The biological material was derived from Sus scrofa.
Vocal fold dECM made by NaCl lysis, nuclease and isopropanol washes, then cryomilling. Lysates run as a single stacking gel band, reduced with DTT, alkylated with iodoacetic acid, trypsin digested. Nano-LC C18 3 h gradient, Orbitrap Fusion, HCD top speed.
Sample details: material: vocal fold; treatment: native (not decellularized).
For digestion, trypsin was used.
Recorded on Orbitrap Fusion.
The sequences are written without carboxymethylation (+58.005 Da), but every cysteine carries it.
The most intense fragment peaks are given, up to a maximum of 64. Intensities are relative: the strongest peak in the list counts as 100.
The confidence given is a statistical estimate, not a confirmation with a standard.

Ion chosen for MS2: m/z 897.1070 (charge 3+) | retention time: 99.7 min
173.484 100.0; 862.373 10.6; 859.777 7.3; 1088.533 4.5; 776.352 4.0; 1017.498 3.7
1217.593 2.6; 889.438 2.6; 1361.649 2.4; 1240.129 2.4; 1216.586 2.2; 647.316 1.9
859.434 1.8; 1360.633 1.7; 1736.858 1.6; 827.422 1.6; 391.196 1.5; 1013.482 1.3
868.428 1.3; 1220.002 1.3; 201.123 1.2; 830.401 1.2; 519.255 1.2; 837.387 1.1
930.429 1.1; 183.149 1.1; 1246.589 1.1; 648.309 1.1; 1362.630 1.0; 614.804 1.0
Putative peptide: EITSHFQSTLTDIQAQIEQQSER
Match confidence: 90%
Elemental formula: C113H181N33O43
Error: +0.0 ppm
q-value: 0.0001
Precursor neutral mass: 2688.299 Da
Stretches of unproven order: E1-S8, T9-D12, S21-R23
Matched peaks:
173.484 100.0 = unknown; 862.373 10.6 = unknown; 859.777 7.3 = unknown; 1088.533 4.5 = y9; 776.352 4.0 = y6; 1017.498 3.7 = y8
1217.593 2.6 = y10 isotope; 889.438 2.6 = y7; 1361.649 2.4 = unknown; 1240.129 2.4 = unknown; 1216.586 2.2 = y10; 647.316 1.9 = y5
859.434 1.8 = unknown; 1360.633 1.7 = b12; 1736.858 1.6 = unknown; 827.422 1.6 = unknown; 391.196 1.5 = y3; 1013.482 1.3 = b9-H2O
868.428 1.3 = unknown; 1220.002 1.3 = unknown; 201.123 1.2 = unknown; 830.401 1.2 = unknown; 519.255 1.2 = y4; 837.387 1.1 = unknown
930.429 1.1 = b8; 183.149 1.1 = unknown; 1246.589 1.1 = unknown; 648.309 1.1 = unknown; 1362.630 1.0 = unknown; 614.804 1.0 = b11-NH3^2+